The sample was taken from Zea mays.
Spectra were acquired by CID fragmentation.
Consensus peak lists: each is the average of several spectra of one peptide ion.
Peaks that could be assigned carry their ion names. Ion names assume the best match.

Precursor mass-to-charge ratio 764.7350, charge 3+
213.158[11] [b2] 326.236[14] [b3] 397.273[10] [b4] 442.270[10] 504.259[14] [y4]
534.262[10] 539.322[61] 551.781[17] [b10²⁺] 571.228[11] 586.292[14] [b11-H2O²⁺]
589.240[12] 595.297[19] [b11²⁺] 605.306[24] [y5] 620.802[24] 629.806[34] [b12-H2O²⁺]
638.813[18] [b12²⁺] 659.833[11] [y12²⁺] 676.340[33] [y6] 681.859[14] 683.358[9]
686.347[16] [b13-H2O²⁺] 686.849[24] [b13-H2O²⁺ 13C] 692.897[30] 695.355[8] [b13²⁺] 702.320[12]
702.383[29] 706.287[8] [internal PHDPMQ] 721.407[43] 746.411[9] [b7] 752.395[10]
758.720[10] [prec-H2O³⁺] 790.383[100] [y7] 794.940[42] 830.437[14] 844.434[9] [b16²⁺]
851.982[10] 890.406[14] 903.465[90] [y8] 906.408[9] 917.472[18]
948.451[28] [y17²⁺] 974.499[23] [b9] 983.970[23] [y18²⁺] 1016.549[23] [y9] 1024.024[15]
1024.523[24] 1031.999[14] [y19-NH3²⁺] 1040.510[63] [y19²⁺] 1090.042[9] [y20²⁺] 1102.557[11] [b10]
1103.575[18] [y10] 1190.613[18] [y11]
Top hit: LVLAPHDPMQSSLLNATLEDK, 99%
Formula: C100H166N26O33S | Monoisotopic mass: 2291.1831 Da | Bonds covered: 14 of 20